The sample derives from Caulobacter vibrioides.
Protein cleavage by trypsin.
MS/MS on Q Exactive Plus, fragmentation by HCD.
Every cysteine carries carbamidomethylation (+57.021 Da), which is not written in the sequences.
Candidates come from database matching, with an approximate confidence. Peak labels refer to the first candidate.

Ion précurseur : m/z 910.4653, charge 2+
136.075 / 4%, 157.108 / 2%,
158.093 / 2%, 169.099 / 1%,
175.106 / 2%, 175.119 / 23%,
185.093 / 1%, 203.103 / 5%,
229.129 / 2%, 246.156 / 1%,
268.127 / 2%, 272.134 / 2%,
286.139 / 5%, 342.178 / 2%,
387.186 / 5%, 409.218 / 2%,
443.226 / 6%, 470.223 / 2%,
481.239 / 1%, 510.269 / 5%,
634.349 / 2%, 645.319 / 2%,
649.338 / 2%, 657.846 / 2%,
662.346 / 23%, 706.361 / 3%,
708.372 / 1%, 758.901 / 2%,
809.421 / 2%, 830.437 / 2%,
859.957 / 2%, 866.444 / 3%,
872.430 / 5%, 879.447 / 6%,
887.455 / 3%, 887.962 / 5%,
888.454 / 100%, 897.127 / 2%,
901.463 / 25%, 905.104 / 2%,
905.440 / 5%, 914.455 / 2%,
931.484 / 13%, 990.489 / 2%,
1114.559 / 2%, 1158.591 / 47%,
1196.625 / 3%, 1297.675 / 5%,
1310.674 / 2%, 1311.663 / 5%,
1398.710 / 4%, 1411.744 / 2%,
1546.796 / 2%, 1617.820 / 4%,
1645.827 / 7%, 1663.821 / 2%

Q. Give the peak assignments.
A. {"175.119": "y1", "246.156": "y2", "409.218": "y3", "510.269": "y4", "990.489": "y9", "1158.591": "y11", "657.846": "y12²⁺", "708.372": "y13²⁺", "758.901": "y14²⁺", "1617.820": "y15", "809.421": "y15²⁺", "859.957": "y16²⁺", "203.103": "b2", "662.346": "b6", "830.437": "b8", "931.484": "b9", "1196.625": "b12", "1310.674": "b13", "706.361": "b14²⁺", "1645.827": "b16", "157.108": "y1-H2O", "158.093": "y1-NH3", "229.129": "y2-NH3", "872.430": "y8-NH3", "1297.675": "y12-NH3", "649.338": "y12-NH3²⁺", "1398.710": "y13-NH3", "185.093": "b2-H2O", "286.139": "b3-H2O", "387.186": "b4-H2O", "645.319": "b6-NH3", "914.455": "b9-NH3", "175.106": "a2", "634.349": "a6", "901.463": "parent-H2O²⁺", "169.099": "internal PA", "481.239": "internal PPANT", "136.075": "immonium Y"}

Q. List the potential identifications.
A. TTTTTRPATPPANTYAR (prob. 99%)

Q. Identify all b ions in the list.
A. b2, b6, b8, b9, b12, b13, b14 and b16.

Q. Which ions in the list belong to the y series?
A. y1, y2, y3, y4, y9, y11, y12, y13, y14, y15 and y16.

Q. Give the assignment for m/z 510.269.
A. m/z 510.269 = y4; the last 4 residues (TYAR), charge 1+.